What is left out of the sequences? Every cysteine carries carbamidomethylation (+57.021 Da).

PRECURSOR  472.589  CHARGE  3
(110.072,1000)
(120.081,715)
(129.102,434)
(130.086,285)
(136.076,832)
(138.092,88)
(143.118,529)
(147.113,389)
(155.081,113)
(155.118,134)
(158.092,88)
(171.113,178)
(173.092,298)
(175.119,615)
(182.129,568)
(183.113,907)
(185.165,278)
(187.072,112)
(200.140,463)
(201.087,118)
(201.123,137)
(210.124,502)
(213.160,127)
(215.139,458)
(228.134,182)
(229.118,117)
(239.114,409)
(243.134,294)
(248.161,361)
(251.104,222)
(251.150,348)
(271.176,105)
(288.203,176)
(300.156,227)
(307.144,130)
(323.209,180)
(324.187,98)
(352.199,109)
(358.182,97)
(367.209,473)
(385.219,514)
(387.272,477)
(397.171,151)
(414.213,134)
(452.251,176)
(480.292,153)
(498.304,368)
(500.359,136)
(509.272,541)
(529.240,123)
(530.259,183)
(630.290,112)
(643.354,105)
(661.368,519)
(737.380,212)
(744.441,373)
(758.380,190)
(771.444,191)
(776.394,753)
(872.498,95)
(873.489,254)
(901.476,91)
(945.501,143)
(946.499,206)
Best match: QVLEGLDYLHTK [very high]
PTMs: none
Molecular formula: C64H102N16O20
Calculated mass: 1414.7456 Da
Intensity explained: 65%
Backbone bonds with an ion: 8 of 11
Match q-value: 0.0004
Order not fixed by the main ion series: Q1-V2, L3-E4, G5-L6
Peak annotations: 110.072 [immonium H], 129.102 [y1-H2O+], 130.086 [y1-NH3+], 136.076 [immonium Y], 143.118 [internal-GL-CO], 147.113 [y1+], 171.113 [internal-GL], 185.165 [internal-VL-CO], 187.072 [internal-EG], 200.140 [a2+], 201.123 [internal-LD-CO], 210.124 [b2-H2O+], 213.160 [internal-VL], 215.139 [internal-LE-CO], 228.134 [b2+], 229.118 [internal-LD], 239.114 [internal-HT], 243.134 [internal-LE], 248.161 [y2+], 251.150 [internal-LH], 300.156 [internal-LEG], 323.209 [b3-H2O+], 352.199 [internal-LHT], 367.209 [y3-H2O+], 385.219 [y3+], 414.213 [internal-YLH], 452.251 [b4-H2O+], 480.292 [y4-H2O+], 498.304 [y4+], 509.272 [b5-H2O+], 529.240 [internal-DYLH], 643.354 [y5-H2O+], 661.368 [y5+], 737.380 [b7-H2O+], 758.380 [y6-H2O+], 776.394 [y6+], 946.499 [y8+]

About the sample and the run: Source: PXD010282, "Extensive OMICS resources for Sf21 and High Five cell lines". Species listed for the study: Spodoptera frugiperda and Trichoplusia ni. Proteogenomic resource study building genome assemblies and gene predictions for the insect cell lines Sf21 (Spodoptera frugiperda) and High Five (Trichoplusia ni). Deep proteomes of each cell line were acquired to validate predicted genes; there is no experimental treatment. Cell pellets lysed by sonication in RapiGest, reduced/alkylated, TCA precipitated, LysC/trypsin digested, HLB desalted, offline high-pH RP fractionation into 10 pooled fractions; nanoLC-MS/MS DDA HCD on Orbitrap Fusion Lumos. Sample conditions: strain: Sf21; material: cells; extract: tryptic peptides, high pH reversed-phase prefractionated; method: MaxQuant Andromeda peak list, HCD FTMS. For digestion, trypsin was used. Fragments with a clear isotope pattern were recalculated as singly charged ions.